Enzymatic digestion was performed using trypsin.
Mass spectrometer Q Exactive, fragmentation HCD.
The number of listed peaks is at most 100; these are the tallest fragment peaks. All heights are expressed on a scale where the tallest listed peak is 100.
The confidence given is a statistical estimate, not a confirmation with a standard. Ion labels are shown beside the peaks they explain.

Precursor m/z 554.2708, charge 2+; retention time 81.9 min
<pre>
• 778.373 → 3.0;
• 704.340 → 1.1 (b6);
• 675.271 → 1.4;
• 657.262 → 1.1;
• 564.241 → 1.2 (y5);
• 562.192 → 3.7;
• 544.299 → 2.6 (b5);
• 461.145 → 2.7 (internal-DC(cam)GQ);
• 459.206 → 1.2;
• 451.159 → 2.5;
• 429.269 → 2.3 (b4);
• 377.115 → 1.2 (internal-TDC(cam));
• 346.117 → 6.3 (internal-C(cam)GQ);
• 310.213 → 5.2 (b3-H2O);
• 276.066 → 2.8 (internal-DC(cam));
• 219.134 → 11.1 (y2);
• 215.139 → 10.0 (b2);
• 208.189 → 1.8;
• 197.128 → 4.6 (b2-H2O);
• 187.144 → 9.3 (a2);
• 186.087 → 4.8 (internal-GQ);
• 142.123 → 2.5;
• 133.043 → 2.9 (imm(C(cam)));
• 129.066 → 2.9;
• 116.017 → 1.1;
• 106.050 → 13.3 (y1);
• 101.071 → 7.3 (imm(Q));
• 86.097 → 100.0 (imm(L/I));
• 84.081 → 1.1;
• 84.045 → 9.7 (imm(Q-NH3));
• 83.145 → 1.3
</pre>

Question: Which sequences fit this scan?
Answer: ITITDC(cam)GQLS
Reliability: 0.99

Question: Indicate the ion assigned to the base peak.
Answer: m/z 86.097, ion imm(L/I), the immonium ion of leucine or isoleucine.

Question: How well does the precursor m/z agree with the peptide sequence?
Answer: Theory gives m/z 554.2712; the error is then -0.7 ppm.

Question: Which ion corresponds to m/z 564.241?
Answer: m/z 564.241 is due to y5, that is, the last 5 residues (CGQLS), charge 1+.